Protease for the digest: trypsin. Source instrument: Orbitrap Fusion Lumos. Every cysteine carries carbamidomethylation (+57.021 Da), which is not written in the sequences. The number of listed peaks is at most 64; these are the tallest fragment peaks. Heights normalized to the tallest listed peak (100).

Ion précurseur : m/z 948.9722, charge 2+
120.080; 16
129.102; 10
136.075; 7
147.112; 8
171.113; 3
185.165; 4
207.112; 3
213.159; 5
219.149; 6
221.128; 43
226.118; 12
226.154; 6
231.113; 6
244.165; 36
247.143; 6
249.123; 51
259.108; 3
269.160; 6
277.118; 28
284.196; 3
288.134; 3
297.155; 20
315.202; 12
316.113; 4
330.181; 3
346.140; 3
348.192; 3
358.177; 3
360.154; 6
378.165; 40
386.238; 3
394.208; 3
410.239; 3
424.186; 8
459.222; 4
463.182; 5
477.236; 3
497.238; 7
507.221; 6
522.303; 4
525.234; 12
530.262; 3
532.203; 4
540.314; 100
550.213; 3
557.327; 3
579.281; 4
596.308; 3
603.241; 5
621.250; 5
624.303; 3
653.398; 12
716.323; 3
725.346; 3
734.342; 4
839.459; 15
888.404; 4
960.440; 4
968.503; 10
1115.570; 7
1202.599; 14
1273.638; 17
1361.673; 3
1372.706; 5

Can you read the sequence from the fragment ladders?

Precursor neutral mass is 1895.930 Da (m/z 948.9722, charge state 2+).

y ions read from the C-terminal end; the starting point is water plus a proton (19.018):
y1 147.112: +128.094 = K
y2 244.165: +97.053 = P
y3 315.202: +71.037 = A
y4 386.238: +71.036 = A
y6 540.314: +154.076 = a gap that fits G + P (order open)
y7 653.398: +113.084 = L/I
y? 839.459: +186.061 = a gap that fits W, or A + D, or E + G (order open)
y? 968.503: +129.044 = E
y? 1115.570: +147.067 = F
y? 1202.599: +87.029 = S
y? 1273.638: +71.039 = A
y? 1372.706: +99.068 = V
The last y ion falls 524.23 short of MH+, which corresponds to a gap, left open

b ladder, starting at 1.007 for a proton, read from the N-terminus:
b2 249.123: +248.116 = a gap that fits F + T (order open)
b3 378.165: +129.042 = E
b4 525.234: +147.069 = F
b5 624.303: +99.069 = V

Reading, N- to C-terminus: [gap 248.116]EFVASFE[gap 186.061]L[gap 154.076]AAPK (unresolved stretches are given as masses). I and L are not distinguished.

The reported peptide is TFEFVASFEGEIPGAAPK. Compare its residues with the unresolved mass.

TF weighs 248.116, for the gap of 248.116.
GE weighs 186.064, for the gap of 186.061.
PG weighs 154.074, for the gap of 154.076.
Peptide mass: 1895.931 Da (calculated).

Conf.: firm, 99%
Ions assigned:
  120.080 Imm-F
  129.102 y1-H2O
  147.112 y1
  171.113 internal VA
  219.149 internal FV-CO
  221.128 a2
  226.118 internal PGA
  226.154 y2-H2O
  231.113 b2-H2O
  244.165 y2
  247.143 internal FV
  249.123 b2
  259.108 internal FE-H2O
  277.118 internal FE
  297.155 internal PGAA
  315.202 y3
  316.113 internal EGE
  360.154 b3-H2O
  378.165 b3
  386.238 y4
  394.208 internal PGAAP
  424.186 internal FEF
  463.182 internal FEGE
  497.238 a4
  507.221 b4-H2O
  525.234 b4
  540.314 y6
  596.308 a5
  624.303 b5
  653.398 y7
  839.459 y9
  968.503 y10
  1115.570 y11
  1202.599 y12
  1273.638 y13
  1372.706 y14